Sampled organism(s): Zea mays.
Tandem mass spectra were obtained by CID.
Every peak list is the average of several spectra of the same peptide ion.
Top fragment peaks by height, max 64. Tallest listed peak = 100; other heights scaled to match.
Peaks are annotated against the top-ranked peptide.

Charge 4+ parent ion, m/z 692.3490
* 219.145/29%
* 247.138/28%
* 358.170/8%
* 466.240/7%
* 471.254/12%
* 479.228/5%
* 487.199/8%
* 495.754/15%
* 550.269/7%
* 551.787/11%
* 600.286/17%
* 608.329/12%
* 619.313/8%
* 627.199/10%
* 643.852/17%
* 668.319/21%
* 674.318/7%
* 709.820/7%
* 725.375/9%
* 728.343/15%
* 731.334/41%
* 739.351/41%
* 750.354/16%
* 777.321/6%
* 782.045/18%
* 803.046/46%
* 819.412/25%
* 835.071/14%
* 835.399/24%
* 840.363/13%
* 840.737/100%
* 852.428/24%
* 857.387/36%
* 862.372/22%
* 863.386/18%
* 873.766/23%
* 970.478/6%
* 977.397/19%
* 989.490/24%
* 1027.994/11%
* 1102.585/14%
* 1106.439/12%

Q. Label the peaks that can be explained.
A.
y6 668.319
y7 +A 739.351
y8 +L 852.428
y9 +H 989.490
y10 +L 1102.585
y10^2+ 551.787
y11^2+ +L 608.329
y12^2+ +A 643.852
y13^2+ +Y 725.375
y18^2+ 1027.994
y19^3+ +H 731.334
y20^3+ +G 750.354
y22^3+ +SA 803.046
y23^3+ +L 840.737
y24^3+ +V 873.766
b2 +FV 247.138
y8-17 835.399
a2 219.145

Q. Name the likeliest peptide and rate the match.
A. FVLSAGHGC[+57.0215]M[+15.9949]LQYALLHLAGYDSVK
Probability correct: 99%

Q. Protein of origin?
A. Transketolase, chloroplastic (Q7SIC9), residues 72 to 96.

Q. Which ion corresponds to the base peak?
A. The peak at m/z 840.737 belongs to y23^3+, i.e. the last 23 residues (LSAGHGCMLQYALLHLAGYDSVK), charge 3+.